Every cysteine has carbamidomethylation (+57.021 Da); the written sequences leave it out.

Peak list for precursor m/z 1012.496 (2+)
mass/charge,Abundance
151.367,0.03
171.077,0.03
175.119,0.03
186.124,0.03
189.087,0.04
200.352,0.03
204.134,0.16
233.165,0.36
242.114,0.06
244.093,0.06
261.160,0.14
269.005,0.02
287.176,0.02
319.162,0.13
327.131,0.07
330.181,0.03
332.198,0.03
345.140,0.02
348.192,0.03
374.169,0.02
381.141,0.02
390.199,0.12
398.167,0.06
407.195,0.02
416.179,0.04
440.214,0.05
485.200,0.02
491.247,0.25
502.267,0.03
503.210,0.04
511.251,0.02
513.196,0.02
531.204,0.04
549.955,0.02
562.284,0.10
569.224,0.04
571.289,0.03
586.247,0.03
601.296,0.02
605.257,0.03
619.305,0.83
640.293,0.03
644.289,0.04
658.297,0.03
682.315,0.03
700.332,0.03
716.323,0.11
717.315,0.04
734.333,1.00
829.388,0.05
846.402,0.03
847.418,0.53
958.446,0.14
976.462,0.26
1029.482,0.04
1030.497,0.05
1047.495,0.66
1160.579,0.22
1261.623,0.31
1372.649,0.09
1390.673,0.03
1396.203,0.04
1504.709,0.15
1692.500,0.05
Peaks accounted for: 204.134 -> y2 +GK, 319.162 -> y3 +D, 390.199 -> y4 +A, 491.247 -> y5 +T, 562.284 -> y6 +A, 619.305 -> y7 +G, 734.333 -> y8 +N(+0.98), 847.418 -> y9 +L, 976.462 -> y10 +E, 1047.495 -> y11 +A, 1160.579 -> y12 +I, 1261.623 -> y13 +T, 1390.673 -> y14 +E, 1504.709 -> y15 +N, 261.160 -> b2 +FI, 348.192 -> b3 +S, 186.124 -> y2-H2O, 601.296 -> y7-H2O, 716.323 -> y8-H2O, 958.446 -> y10-H2O, 1029.482 -> y11-H2O, 1372.649 -> y14-H2O, 330.181 -> b3-H2O, 502.267 -> b5-H2O, 846.402 -> b8-H2O, 233.165 -> a2, 171.077 -> internal ST-H2O, 189.087 -> internal ST, 244.093 -> internal NE, 327.131 -> internal NET-H2O, 345.140 -> internal NET, 374.169 -> internal STAN, 416.179 -> internal TANE
Peptide matches:
1. FISTANETIAELN(+0.98)GATADGK - 0.99
Modified residues: deamidation on N13 | Molecular formula: C86H138N22O34 | Calculated monoisotopic mass: 2022.9746 Da | Bond coverage: 16 of 19 | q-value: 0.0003 | Precursor neutral mass: 2022.977 Da | Residues whose order the peaks leave open: F1-I2, T4-A5, G19-K20

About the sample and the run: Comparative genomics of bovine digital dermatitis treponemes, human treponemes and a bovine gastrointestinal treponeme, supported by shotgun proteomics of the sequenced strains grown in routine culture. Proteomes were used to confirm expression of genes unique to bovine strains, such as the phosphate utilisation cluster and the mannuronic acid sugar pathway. Sample conditions: organism: Treponema phagedenis; material: cell pellet. The protease used was trypsin. For these measurements the instrument was Q Exactive.